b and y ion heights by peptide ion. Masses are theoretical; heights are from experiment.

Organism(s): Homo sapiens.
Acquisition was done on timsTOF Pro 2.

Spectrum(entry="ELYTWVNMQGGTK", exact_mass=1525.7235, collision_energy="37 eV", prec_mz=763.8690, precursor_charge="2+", peaks=[(243.134,823,"b2"),(362.203,666,"y4"),(406.197,240,"b3"),(490.262,83,"y5"),(507.245,462,"b4"),(621.302,999,"y6"),(693.324,444,"b5"),(735.345,657,"y7"),(792.393,601,"b6"),(834.414,897,"y8"),(1020.493,638,"y9"),(1037.476,426,"b8"),(1121.541,592,"y10"),(1284.604,518,"y11")])

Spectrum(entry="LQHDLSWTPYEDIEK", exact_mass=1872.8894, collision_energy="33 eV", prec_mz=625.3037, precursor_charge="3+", peaks=[(379.209,193,"b3"),(447.216,552,"y7++"),(494.236,745,"b4"),(504.266,648,"y4"),(607.320,456,"b5"),(633.309,447,"y5"),(694.352,394,"b6"),(743.336,780,"b12++"),(796.372,158,"y6"),(880.431,447,"b7"),(893.425,999,"y7"),(994.473,88,"y8")])

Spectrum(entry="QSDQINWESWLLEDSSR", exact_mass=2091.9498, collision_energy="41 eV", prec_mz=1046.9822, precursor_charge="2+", peaks=[(331.125,877,"b3"),(349.183,999,"y3"),(459.183,888,"b4"),(464.210,333,"y4"),(572.267,833,"b5"),(593.253,788,"y5"),(686.310,633,"b6"),(706.337,799,"y6"),(819.421,655,"y7"),(872.390,977,"b7"),(1001.432,544,"b8"),(1005.500,621,"y8"),(1088.464,599,"b9"),(1092.532,111,"y9"),(1221.575,755,"y10"),(1274.544,244,"b10"),(1387.628,411,"b11"),(1407.654,444,"y11"),(1521.697,899,"y12"),(1634.781,255,"y13")])

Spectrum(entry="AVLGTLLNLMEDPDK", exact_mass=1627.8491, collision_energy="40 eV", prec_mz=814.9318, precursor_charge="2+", peaks=[(284.197,604,"b3"),(341.218,534,"b4"),(359.193,999,"y3"),(442.266,573,"b5"),(474.219,983,"y4"),(555.350,403,"b6"),(603.262,635,"y5"),(668.434,581,"b7"),(734.303,186,"y6"),(782.477,457,"b8"),(847.387,395,"y7"),(895.561,542,"b9"),(961.430,387,"y8"),(1074.514,736,"y9"),(1187.598,496,"y10"),(1345.667,558,"y12"),(1458.751,372,"y13")])

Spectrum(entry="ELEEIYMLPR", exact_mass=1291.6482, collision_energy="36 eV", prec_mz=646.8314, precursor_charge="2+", peaks=[(272.172,390,"y2"),(385.256,723,"y3"),(501.219,678,"b4"),(516.296,746,"y4"),(679.360,999,"y5"),(792.444,517,"y6"),(921.486,390,"y7"),(1050.529,689,"y8")])

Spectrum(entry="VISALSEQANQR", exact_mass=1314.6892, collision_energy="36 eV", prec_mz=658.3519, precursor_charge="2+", peaks=[(371.229,786,"b4"),(417.220,466,"y3"),(488.258,699,"y4"),(571.345,504,"b6"),(616.316,582,"y5"),(745.359,475,"y6"),(832.391,999,"y7"),(945.475,863,"y8"),(1016.512,572,"y9"),(1103.544,87,"y10"),(1216.628,359,"y11")])

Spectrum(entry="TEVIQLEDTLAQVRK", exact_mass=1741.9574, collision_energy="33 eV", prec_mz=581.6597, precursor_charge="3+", peaks=[(231.098,555,"b2"),(301.193,592,"y5++"),(303.214,688,"y2"),(330.166,392,"b3"),(402.282,725,"y3"),(443.250,429,"b4"),(465.772,562,"y8++"),(530.293,584,"y9++"),(530.341,614,"y4"),(571.309,414,"b5"),(586.835,451,"y10++"),(601.378,999,"y5"),(650.865,474,"y11++"),(707.407,525,"y12++"),(714.462,281,"y6"),(815.510,296,"y7"),(928.462,363,"b8"),(930.537,562,"y8"),(1059.579,407,"y9"),(1172.663,67,"y10"),(1300.722,185,"y11")])

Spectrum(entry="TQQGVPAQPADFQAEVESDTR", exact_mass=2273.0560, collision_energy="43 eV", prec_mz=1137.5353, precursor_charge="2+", peaks=[(230.114,929,"b2"),(415.194,760,"b4"),(514.262,943,"b5"),(607.268,872,"y5"),(706.337,859,"y6"),(810.410,324,"b8"),(835.379,999,"y7"),(978.500,366,"b10"),(1181.543,732,"y10"),(1464.660,816,"y13")])

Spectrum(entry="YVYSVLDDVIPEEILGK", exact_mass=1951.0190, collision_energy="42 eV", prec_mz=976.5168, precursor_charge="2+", peaks=[(263.139,440,"b2"),(317.218,258,"y3"),(426.202,478,"b3"),(430.302,390,"y4"),(513.234,402,"b4"),(612.303,415,"b5"),(725.387,339,"b6"),(785.440,999,"y7"),(840.414,283,"b7"),(898.524,371,"y8"),(955.441,308,"b8"),(997.593,383,"y9"),(1054.509,352,"b9"),(1112.620,509,"y10"),(1167.593,182,"b10"),(1227.647,232,"y11"),(1264.646,358,"b11"),(1340.731,427,"y12"),(1439.799,358,"y13"),(1526.831,201,"y14")])

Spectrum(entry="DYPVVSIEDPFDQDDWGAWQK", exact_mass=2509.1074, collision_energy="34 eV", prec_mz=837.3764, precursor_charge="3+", peaks=[(275.171,404,"y2"),(279.098,108,"b2"),(376.150,225,"b3"),(388.198,117,"y6++"),(461.251,339,"y3"),(475.219,409,"b4"),(532.288,260,"y4"),(567.254,136,"y9++"),(574.287,856,"b5"),(589.309,999,"y5"),(624.768,118,"y10++"),(661.319,105,"b6"),(698.302,102,"y11++"),(746.828,438,"y12++"),(774.403,49,"b7"),(775.389,306,"y6"),(804.342,247,"y13++"),(868.863,87,"y14++"),(890.416,323,"y7"),(903.446,124,"b8"),(925.405,95,"y15++"),(968.921,107,"y16++"),(1005.442,377,"y8"),(1018.455,178,"y17++"),(1018.473,272,"b9"),(1067.990,87,"y18++"),(1115.526,47,"b10"),(1116.516,163,"y19++"),(1133.501,210,"y9"),(1248.528,146,"y10"),(1262.594,92,"b11"),(1377.621,81,"b12"),(1395.596,74,"y11"),(1492.649,111,"y12"),(1607.676,62,"y13")])

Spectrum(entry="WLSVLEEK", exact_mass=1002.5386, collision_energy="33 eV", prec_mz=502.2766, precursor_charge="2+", peaks=[(276.155,411,"y2"),(387.203,505,"b3"),(405.198,999,"y3"),(518.282,564,"y4"),(617.350,670,"y5"),(704.383,681,"y6"),(817.467,517,"y7")])

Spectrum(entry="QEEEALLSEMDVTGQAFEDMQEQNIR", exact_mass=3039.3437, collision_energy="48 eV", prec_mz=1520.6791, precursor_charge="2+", peaks=[(402.246,839,"y3"),(700.315,910,"b6"),(1033.473,624,"y8"),(1160.514,410,"b10"),(1475.657,999,"b13")])

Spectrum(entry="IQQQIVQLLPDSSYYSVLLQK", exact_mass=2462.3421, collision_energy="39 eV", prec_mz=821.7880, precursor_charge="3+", peaks=[(370.208,496,"b3"),(388.255,661,"y3"),(498.267,999,"b4"),(501.340,439,"y4"),(594.319,374,"y10++"),(600.408,510,"y5"),(611.351,877,"b5"),(687.440,755,"y6"),(700.359,755,"y12++"),(710.420,518,"b6"),(756.901,647,"y13++"),(838.478,554,"b7"),(850.503,367,"y7"),(951.562,812,"b8"),(1013.567,474,"y8"),(1064.646,331,"b9"),(1100.599,582,"y9"),(1187.631,388,"y10"),(1399.710,309,"y12"),(1625.879,316,"y14")])

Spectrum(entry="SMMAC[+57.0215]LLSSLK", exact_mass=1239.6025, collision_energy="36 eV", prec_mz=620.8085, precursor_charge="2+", peaks=[(350.120,569,"b3"),(421.157,741,"b4"),(434.261,719,"y4"),(547.345,698,"y5"),(660.429,537,"y6"),(820.460,408,"y7"),(891.497,97,"y8"),(1022.537,999,"y9")])